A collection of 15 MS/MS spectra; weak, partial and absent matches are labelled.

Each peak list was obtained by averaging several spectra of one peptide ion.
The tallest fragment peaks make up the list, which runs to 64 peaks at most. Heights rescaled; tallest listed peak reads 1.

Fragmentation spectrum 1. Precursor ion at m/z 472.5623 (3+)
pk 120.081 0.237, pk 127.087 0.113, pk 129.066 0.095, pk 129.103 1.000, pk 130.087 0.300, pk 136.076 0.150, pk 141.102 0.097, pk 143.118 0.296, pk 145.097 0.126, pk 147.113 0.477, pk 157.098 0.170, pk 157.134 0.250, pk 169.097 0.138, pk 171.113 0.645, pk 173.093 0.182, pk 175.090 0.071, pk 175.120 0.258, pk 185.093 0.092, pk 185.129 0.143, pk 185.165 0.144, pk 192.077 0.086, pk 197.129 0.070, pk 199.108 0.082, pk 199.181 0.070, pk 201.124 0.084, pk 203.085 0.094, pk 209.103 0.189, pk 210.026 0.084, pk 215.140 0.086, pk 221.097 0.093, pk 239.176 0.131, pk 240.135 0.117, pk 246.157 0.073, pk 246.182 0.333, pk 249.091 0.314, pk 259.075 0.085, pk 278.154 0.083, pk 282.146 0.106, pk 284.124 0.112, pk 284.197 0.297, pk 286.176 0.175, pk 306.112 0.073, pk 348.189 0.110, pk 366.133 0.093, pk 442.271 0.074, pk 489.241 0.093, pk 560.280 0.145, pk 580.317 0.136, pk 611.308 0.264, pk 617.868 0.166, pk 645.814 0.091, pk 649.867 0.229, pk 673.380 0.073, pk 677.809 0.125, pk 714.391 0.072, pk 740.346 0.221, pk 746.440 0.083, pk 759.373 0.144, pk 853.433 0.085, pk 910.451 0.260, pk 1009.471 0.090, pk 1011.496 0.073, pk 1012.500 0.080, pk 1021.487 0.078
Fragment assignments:
147.113	y1
246.182	y2
611.308	y5
740.346	y6
853.433	y7
910.451	y8
1011.496	y9
129.103	y1-H2O
130.087	y1-NH3
240.135	b2-H2O
306.112	M(ox)TG internal
366.133	SYD internal
136.076	immonium Y
1012.500	y9 iso1
Best match: EKM(ox)TGLESYDVK (0.99)
Share of listed intensity explained: 33%; Backbone bonds with an ion: 7 of 11; Order not shown by the fragments: E1-M3, S8-D10

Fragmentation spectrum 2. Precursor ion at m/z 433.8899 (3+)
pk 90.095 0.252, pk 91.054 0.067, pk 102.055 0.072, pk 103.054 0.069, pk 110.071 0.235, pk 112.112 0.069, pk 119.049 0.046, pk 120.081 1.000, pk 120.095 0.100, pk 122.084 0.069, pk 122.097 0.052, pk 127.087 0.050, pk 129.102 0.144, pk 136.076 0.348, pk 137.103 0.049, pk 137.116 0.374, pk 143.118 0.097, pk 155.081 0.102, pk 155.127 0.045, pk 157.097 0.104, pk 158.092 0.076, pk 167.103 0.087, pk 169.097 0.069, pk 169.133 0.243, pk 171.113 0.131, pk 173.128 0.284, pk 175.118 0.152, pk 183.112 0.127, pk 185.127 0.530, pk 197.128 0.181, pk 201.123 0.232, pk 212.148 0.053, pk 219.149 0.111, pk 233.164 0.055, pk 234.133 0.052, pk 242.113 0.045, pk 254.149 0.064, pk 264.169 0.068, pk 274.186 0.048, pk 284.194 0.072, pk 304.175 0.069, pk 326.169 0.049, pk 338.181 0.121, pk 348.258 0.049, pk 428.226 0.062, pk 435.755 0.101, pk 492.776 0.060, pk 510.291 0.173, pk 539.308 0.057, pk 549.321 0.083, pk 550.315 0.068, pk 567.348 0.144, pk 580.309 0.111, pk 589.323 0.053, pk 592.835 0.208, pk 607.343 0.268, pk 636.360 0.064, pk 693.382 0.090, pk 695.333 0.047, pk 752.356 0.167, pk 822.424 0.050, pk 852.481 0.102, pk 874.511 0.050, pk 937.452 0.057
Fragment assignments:
155.127	y1
212.148	y2
348.258	y3
550.315	y5
242.113	b3
137.116	y1-H2O
157.097	a2
120.081	immonium F
Best match: SPGVFFDSDK(+8)GK(+8) (0.90)
Share of listed intensity explained: 21%; Backbone bonds with an ion: 5 of 11; Taxon: Escherichia coli; Order not shown by the fragments: S1-G3, V4-D7, S8-D9

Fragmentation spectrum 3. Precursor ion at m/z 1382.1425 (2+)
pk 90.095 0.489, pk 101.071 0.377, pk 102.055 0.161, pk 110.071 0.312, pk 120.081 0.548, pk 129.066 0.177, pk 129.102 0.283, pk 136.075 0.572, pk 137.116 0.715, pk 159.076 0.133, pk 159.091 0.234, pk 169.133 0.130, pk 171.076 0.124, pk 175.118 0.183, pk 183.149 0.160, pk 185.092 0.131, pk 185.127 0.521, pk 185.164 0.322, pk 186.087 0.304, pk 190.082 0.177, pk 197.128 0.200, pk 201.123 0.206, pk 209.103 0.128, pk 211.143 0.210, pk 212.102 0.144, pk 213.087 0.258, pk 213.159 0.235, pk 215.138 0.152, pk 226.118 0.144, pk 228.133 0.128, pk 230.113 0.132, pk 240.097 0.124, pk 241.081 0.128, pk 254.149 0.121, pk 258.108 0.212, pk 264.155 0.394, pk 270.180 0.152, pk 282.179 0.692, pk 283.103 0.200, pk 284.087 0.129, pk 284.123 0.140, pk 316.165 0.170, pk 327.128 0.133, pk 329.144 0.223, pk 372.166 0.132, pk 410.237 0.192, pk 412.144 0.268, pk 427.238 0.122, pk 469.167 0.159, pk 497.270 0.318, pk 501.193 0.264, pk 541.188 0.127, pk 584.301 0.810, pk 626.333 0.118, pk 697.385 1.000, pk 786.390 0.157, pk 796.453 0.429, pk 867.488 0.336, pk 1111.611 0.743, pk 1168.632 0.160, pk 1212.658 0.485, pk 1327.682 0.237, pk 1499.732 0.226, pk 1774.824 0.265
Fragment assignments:
175.118	y1
213.159	b2
270.180	b3
185.164	a2
101.071	immonium Q
102.055	immonium E
120.081	immonium F
Best match: VLGEN(deam)GQ(deam)EAVGSMGDDTPFAVLSSQPR (0.30); or VLGEN(deam)GQEAVGSMGDDTPFAVLSSQ(deam)PR (0.25)

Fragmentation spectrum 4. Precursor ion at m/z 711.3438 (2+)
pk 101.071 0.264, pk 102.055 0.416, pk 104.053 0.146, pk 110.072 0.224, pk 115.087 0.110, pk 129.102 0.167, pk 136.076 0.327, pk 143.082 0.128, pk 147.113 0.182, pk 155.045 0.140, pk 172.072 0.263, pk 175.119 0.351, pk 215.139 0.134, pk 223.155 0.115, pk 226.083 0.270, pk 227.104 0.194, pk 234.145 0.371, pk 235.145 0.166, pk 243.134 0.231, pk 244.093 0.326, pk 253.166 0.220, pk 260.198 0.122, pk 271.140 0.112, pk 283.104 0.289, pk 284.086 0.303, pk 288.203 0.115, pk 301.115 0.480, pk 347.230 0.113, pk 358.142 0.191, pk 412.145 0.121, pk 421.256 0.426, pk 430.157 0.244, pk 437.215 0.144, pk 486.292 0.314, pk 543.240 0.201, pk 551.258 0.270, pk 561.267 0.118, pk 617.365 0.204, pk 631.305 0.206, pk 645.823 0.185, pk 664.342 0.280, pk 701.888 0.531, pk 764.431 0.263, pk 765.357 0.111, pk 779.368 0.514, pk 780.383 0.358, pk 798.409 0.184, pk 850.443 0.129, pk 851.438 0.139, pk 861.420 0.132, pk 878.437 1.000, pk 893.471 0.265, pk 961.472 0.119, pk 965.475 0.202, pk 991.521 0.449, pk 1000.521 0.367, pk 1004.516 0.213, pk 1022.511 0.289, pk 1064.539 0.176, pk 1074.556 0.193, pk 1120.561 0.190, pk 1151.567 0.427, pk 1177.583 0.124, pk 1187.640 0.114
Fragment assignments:
147.113	y1
260.198	y2
486.292	y4
851.438	y7
965.475	y8
1064.539	y9
645.823	y11^2
358.142	b3
129.102	y1-H2O
102.055	immonium E
104.053	immonium M
136.076	immonium Y
Best match: MPEVNAMYPELK (0.90)
Share of listed intensity explained: 16%; Backbone bonds with an ion: 7 of 11; Taxon: Escherichia coli; Order not shown by the fragments: P2-E3, A6-Y8, P9-E10

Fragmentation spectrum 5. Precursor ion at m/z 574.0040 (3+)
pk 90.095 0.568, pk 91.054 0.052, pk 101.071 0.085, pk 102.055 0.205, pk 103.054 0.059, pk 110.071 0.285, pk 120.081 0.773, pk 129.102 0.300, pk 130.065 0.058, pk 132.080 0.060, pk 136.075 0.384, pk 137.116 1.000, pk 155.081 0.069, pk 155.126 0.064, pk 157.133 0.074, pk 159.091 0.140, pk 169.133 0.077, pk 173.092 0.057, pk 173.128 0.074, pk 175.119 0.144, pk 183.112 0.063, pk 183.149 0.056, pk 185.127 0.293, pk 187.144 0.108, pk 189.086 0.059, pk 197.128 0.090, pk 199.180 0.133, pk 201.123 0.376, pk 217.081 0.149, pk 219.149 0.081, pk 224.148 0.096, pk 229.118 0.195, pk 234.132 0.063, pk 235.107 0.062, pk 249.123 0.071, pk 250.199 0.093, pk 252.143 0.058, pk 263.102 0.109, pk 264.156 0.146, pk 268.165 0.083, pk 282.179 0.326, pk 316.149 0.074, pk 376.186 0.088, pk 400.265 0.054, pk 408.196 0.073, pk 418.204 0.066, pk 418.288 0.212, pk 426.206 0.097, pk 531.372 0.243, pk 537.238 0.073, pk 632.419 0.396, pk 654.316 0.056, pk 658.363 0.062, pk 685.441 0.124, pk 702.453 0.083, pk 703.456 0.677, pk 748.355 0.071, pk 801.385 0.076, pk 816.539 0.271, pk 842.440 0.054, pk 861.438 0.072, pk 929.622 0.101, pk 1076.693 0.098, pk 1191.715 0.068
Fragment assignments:
175.119	y1
229.118	b2
316.149	b3
654.316	b6
801.385	b7
201.123	a2
102.055	immonium E
120.081	immonium F
Best match: VESSK(+8)DFLIATLK(+8)PR (0.90)
Share of listed intensity explained: 18%; Backbone bonds with an ion: 5 of 14; Taxon: Escherichia coli; Order not shown by the fragments: V1-E2, S4-D6, L8-P14

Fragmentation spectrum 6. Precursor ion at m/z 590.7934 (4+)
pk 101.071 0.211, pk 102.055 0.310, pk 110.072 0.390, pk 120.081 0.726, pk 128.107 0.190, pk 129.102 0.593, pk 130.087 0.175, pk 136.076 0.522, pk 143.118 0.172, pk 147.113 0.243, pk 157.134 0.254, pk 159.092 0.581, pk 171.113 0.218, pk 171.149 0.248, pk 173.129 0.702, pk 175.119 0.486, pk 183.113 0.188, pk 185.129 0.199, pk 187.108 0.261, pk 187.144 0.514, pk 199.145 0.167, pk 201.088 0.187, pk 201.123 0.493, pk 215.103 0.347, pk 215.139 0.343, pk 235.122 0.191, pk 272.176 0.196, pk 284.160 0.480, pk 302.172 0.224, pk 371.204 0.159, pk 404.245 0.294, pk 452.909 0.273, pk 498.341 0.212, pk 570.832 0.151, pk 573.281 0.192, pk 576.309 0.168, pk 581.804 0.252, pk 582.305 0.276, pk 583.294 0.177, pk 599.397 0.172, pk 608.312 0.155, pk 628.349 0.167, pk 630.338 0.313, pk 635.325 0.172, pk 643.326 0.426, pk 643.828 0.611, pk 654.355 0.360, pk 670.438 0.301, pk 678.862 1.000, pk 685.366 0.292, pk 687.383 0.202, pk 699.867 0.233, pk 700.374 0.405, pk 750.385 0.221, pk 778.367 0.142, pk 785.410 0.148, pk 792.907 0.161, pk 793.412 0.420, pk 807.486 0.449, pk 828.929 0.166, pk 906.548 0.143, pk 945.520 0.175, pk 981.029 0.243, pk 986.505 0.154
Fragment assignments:
175.119	y1
498.341	y4
599.397	y5
670.438	y6
807.486	y7
404.245	y7^2
906.548	y8
570.832	y10^2
628.349	y11^2
685.366	y12^2
785.410	y14^2
201.088	b2
102.055	immonium E
110.072	immonium H
120.081	immonium F
136.076	immonium Y
Best match: AEGKS(ac)EFAENDAYVHATPLIR (0.99)
Share of listed intensity explained: 26%; Backbone bonds with an ion: 11 of 20; Taxon: Escherichia coli; Order not shown by the fragments: A1-E2, G3-F7, A8-E9, A12-Y13, P18-I20

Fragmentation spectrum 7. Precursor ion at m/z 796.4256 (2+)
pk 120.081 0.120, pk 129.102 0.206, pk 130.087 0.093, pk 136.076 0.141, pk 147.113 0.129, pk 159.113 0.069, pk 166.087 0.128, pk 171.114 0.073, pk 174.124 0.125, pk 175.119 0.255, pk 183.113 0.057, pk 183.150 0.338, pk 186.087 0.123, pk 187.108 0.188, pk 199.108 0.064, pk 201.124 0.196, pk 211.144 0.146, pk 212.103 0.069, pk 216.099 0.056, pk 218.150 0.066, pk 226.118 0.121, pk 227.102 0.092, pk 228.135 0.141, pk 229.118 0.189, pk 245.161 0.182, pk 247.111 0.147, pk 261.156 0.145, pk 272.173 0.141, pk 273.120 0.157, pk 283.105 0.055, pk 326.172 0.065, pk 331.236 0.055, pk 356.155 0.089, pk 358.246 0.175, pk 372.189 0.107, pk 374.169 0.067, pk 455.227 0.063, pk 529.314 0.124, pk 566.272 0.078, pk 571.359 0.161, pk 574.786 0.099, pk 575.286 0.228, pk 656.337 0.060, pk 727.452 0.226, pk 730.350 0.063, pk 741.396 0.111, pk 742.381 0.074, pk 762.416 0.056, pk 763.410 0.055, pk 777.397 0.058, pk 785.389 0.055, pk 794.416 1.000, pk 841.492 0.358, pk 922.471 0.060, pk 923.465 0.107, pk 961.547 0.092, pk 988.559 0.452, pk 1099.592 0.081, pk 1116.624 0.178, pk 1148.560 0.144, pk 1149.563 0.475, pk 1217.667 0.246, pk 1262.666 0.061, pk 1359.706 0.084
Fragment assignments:
147.113	y1
218.150	y2
331.236	y3
961.547	y9
187.108	b2
129.102	y1-H2O
130.087	y1-NH3
201.124	y2-NH3
159.113	a2
120.081	immonium F
Best match: VSSQTQFNGVNVLAK (0.90)
Share of listed intensity explained: 13%; Backbone bonds with an ion: 5 of 14; Order not shown by the fragments: V1-S2, S3-Q6, F7-V12

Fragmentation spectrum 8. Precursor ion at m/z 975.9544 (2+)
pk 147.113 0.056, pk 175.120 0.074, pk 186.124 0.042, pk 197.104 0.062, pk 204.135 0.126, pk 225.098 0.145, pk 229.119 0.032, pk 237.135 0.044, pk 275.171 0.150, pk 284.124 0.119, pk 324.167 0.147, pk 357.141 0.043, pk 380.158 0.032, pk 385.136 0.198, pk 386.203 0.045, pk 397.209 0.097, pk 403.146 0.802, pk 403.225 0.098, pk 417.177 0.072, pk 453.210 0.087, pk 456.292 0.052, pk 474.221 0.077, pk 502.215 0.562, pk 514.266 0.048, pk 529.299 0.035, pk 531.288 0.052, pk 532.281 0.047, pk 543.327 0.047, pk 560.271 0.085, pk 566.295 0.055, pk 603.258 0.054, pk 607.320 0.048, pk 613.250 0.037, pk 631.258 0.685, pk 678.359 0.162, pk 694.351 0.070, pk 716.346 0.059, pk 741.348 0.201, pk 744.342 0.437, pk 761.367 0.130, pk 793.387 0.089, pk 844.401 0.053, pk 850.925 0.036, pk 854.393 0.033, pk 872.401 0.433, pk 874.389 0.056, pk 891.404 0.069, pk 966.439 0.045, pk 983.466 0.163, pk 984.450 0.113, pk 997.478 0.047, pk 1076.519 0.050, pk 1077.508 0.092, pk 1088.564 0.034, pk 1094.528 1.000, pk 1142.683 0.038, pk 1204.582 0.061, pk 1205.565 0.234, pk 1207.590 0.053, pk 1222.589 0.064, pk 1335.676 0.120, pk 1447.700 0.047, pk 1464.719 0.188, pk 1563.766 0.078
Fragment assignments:
147.113	y1
204.135	y2
275.171	y3
403.225	y4
531.288	y5
678.359	y6
793.387	y7
997.478	y9
1094.528	y10
1222.589	y11
1335.676	y12
1464.719	y13
1563.766	y14
850.925	y15^2
874.389	b15^2
186.124	y2-H2O
386.203	y4-NH3
514.266	y5-NH3
1076.519	y10-H2O
1077.508	y10-NH3
1204.582	y11-H2O
1205.565	y11-NH3
1447.700	y13-NH3
324.167	SHV internal
417.177	PGFD internal
453.210	SHVE internal
Best match: M(diox)SHVELQPGFDFQQAGK (0.99)
Share of listed intensity explained: 38%; Backbone bonds with an ion: 14 of 16; Taxon: Escherichia coli; Order not shown by the fragments: M1-S2, G9-F10

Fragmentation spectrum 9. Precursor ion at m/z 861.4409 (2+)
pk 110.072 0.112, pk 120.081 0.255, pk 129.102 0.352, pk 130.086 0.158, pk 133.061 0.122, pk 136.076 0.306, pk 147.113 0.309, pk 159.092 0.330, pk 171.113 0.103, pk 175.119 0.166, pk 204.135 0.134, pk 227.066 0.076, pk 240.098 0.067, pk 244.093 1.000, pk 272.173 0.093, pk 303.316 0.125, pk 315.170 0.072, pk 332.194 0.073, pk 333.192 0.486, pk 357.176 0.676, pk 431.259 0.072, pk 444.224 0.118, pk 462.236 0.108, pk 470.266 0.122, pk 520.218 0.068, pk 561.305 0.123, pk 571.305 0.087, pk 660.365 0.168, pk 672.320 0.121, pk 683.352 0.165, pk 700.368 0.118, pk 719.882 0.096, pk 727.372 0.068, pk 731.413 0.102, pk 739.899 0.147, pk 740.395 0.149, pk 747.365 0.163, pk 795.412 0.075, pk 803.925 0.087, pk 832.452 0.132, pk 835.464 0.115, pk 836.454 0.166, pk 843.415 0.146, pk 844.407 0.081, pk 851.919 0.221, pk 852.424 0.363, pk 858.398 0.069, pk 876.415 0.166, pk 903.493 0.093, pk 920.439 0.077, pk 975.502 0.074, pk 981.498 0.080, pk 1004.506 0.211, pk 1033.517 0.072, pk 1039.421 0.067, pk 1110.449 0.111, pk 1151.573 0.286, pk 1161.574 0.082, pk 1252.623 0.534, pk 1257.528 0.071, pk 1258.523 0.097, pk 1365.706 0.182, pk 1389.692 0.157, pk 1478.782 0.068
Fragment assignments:
147.113	y1
333.192	y2
462.236	y3
561.305	y4
747.365	y6
876.415	y7
1004.506	y8
1151.573	y9
1252.623	y10
1365.706	y11
683.352	y11^2
1478.782	y12
739.899	y12^2
803.925	y13^2
244.093	b2
357.176	b3
470.266	b4
571.305	b5
975.502	b8
1161.574	b10
1389.692	b12
129.102	y1-H2O
130.086	y1-NH3
444.224	y3-H2O
858.398	y7-H2O
795.412	y13-NH3^2
227.066	b2-NH3
700.368	b6-H2O
315.170	KEG internal
120.081	immonium F
159.092	immonium W
740.395	y12^2 iso1
Best match: DQLLS(me)FKEGEVEWK (0.99)
Share of listed intensity explained: 64%; Backbone bonds with an ion: 12 of 13; Order not shown by the fragments: G9-E10

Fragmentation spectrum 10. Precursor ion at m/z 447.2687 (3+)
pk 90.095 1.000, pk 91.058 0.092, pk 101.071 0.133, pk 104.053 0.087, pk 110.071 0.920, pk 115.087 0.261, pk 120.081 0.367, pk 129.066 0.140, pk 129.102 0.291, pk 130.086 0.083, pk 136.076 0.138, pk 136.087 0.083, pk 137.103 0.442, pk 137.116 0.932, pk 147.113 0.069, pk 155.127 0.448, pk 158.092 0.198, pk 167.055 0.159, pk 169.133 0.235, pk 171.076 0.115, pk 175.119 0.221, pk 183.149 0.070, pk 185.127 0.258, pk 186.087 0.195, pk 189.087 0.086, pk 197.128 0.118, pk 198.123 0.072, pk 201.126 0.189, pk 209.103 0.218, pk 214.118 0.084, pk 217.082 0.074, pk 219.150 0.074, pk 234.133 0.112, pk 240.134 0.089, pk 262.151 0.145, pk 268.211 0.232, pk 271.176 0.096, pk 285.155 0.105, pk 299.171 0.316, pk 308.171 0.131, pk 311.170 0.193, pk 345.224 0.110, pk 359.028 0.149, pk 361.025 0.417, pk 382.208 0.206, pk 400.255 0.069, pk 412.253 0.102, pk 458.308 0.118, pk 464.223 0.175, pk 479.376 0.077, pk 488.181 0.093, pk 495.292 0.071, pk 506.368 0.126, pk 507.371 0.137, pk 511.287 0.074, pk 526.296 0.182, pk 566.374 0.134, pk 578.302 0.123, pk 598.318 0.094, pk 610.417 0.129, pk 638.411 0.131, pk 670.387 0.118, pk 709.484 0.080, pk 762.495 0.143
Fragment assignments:
155.127	y1
268.211	y2
566.374	y5
762.495	y7
217.082	b2
578.302	b5
137.116	y1-H2O
189.087	a2
101.071	immonium Q
Best match: TDK(+8)PQPVNALLK(+8) (0.90)
Share of listed intensity explained: 19%; Backbone bonds with an ion: 5 of 11; Taxon: Escherichia coli; Order not shown by the fragments: T1-D2, K3-Q5, P6-V7, N8-L10

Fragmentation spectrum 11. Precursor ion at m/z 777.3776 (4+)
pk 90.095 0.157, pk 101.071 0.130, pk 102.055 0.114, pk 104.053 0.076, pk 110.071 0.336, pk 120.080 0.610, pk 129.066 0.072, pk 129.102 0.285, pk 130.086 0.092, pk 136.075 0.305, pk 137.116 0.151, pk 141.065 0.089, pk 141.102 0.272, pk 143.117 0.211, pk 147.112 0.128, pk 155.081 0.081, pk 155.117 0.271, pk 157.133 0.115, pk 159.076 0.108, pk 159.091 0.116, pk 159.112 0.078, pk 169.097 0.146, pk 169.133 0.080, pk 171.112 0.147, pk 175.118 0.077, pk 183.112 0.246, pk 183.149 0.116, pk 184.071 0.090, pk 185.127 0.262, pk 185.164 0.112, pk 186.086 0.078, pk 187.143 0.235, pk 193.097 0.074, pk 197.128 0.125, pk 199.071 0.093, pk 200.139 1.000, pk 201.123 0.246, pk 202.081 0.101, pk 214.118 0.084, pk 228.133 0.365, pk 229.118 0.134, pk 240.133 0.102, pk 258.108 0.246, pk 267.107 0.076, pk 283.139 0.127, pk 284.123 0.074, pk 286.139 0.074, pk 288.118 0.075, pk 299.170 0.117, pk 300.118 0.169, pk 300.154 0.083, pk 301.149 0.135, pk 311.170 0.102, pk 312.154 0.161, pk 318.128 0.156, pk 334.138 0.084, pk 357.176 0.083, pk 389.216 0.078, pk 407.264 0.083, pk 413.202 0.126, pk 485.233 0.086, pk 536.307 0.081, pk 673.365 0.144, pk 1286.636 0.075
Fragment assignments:
147.112	y1
407.264	y3
536.307	y4
673.365	y5
228.133	b2
299.170	b3
485.233	b5
129.102	y1-H2O
130.086	y1-NH3
1286.636	y11-H2O
200.139	a2
258.108	ADA internal
286.139	DAV internal
300.118	TDT-H2O internal
300.154	IAD internal
318.128	TDT internal
357.176	ADAV internal
101.071	immonium Q
102.055	immonium E
104.053	immonium M
110.071	immonium H
120.080	immonium F
Best match: NIADAVNS(ac)VLTDTIADM(ox)SQDTSIHEFIK (0.90)
Share of listed intensity explained: 45%; Backbone bonds with an ion: 7 of 27; Taxon: Escherichia coli; Order not shown by the fragments: N1-I2, D4-A5, V6-I23, F26-I27

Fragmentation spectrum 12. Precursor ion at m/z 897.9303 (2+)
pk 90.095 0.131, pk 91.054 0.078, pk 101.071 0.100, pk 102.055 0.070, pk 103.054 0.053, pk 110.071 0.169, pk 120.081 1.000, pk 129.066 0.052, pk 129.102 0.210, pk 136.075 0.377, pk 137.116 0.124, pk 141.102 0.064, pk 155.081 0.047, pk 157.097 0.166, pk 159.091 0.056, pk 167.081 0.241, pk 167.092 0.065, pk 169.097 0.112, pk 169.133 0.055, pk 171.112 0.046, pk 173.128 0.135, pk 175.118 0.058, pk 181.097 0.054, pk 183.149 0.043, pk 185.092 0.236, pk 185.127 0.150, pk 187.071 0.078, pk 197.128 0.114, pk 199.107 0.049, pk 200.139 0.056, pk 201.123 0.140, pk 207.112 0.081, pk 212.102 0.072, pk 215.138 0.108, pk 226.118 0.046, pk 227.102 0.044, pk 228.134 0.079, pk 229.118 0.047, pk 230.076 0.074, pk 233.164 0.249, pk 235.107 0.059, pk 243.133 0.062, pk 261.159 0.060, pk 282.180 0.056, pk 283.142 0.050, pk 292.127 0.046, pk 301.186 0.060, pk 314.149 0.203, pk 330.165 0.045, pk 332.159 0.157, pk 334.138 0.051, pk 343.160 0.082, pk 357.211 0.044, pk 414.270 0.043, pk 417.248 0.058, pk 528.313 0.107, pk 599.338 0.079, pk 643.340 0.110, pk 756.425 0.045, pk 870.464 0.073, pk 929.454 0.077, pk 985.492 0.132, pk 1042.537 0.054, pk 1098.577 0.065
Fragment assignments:
185.127	y1
357.211	y3
599.338	y5
929.454	y8
1042.537	y9
187.071	b2
334.138	b3
343.160	NDL internal
101.071	immonium Q
102.055	immonium E
120.081	immonium F
136.075	immonium Y
Best match: GEFYQQLTNDLETAR(+10) (0.99)
Share of listed intensity explained: 31%; Backbone bonds with an ion: 7 of 14; Taxon: Escherichia coli; Order not shown by the fragments: G1-E2, Y4-Q6, T8-D10, L11-E12, T13-A14

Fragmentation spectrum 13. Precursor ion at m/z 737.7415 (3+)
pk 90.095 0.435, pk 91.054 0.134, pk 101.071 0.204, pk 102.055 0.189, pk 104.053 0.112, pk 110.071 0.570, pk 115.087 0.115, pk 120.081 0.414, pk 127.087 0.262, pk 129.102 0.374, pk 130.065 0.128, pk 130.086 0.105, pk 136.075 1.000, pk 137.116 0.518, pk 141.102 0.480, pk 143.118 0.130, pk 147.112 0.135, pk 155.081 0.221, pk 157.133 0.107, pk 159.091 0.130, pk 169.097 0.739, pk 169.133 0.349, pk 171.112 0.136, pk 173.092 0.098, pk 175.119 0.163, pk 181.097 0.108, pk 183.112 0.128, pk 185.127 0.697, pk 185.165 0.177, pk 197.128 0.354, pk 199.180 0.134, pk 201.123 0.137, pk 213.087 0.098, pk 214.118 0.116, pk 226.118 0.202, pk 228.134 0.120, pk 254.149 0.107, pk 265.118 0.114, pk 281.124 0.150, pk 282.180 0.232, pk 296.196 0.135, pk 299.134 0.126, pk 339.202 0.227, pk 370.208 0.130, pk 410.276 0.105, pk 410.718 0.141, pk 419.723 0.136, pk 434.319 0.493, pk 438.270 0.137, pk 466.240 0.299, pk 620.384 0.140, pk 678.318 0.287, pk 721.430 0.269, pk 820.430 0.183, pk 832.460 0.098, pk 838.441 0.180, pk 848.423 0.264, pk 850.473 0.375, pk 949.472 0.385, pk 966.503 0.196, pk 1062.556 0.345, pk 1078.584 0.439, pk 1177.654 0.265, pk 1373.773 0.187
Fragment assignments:
185.127	y1
434.319	y3
620.384	y5
721.430	y6
850.473	y7
1078.584	y9
1177.654	y10
1373.773	y12
169.097	b2
282.180	b3
339.202	b4
438.270	b5
838.441	b10
832.460	y7-H2O
820.430	b10-H2O
141.102	a2
410.276	a5
214.118	GVG internal
228.134	VGA internal
296.196	PVV internal
102.055	immonium E
Best match: PAIGVGAGNTPVVIDETADIK(+8)R(+10) (0.99)
Share of listed intensity explained: 37%; Backbone bonds with an ion: 12 of 21; Taxon: Escherichia coli; Order not shown by the fragments: P1-A2, G6-T10, P11-V12, I14-D15, A18-D19, I20-K21

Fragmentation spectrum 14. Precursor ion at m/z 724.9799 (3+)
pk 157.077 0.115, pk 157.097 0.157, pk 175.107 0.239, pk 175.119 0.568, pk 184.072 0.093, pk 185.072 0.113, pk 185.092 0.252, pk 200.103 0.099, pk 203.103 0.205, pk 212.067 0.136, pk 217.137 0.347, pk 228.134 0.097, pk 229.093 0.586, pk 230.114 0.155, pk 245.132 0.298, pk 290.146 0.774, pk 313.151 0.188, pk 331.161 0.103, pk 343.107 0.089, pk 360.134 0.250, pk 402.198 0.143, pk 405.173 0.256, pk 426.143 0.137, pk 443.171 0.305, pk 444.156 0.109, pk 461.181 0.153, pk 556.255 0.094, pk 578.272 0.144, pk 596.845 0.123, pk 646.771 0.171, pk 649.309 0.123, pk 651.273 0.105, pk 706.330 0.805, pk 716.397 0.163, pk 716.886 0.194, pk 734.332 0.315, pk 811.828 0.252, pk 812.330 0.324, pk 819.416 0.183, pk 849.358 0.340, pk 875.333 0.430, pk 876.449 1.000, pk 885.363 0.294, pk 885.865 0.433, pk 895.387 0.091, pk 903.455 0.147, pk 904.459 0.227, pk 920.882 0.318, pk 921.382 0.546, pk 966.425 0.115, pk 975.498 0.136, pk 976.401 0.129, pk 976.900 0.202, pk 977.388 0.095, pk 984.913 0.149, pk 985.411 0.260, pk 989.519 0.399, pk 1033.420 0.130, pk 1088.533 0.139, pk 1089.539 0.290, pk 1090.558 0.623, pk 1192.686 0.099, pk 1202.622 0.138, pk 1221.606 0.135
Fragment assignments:
175.119	y1
290.146	y2
405.173	y3
734.332	y6
849.358	y7
203.103	b2
331.161	b3
402.198	b4
185.092	b2-H2O
313.151	b3-H2O
175.107	a2
Best match: TTQAFSQDCRWDTLDDDR (0.90)
Share of listed intensity explained: 21%; Backbone bonds with an ion: 8 of 17; Taxon: Escherichia coli; Order not shown by the fragments: F5-W11, T13-D15

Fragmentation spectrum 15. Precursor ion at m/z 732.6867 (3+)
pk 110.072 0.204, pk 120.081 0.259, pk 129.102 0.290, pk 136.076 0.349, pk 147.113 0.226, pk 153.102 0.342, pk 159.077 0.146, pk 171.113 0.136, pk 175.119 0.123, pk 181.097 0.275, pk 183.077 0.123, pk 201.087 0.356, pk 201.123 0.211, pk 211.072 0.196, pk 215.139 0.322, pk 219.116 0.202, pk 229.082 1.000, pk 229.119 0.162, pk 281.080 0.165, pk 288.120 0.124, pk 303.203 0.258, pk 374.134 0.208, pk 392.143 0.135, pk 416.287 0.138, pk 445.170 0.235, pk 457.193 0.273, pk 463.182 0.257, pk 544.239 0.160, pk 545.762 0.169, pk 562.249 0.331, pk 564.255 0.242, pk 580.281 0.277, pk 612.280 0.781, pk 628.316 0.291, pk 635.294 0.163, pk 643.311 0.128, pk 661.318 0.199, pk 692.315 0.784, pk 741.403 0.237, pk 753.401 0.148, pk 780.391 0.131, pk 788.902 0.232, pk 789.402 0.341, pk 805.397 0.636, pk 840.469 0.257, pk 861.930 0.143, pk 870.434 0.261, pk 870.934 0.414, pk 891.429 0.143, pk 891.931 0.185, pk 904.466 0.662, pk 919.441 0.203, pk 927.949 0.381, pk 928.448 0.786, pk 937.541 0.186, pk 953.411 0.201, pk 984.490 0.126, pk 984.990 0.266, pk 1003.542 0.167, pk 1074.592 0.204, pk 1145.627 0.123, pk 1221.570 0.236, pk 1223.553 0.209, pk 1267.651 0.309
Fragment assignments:
147.113	y1
303.203	y3
416.287	y4
937.541	y9
1074.592	y10
1145.627	y11
788.902	y15^2
870.434	y16^2
927.949	y17^2
984.490	y18^2
229.082	b2
457.193	b4
129.102	y1-H2O
780.391	y15-NH3^2
919.441	y17-NH3^2
211.072	b2-H2O
201.087	a2
288.120	SEA internal
110.072	immonium H
136.076	immonium Y
789.402	y15^2 iso1
870.934	y16^2 iso1
928.448	y17^2 iso1
984.990	y18^2 iso1
Best match: (ac)-ADIDYNTSEAHTTYGVIGVK (0.99)
Share of listed intensity explained: 41%; Backbone bonds with an ion: 10 of 19; Taxon: Escherichia coli; Order not shown by the fragments: A1-D2, N6-E9, T12-V16, G18-V19

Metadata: Sample species: Escherichia coli. Precursor fragmentation: HCD.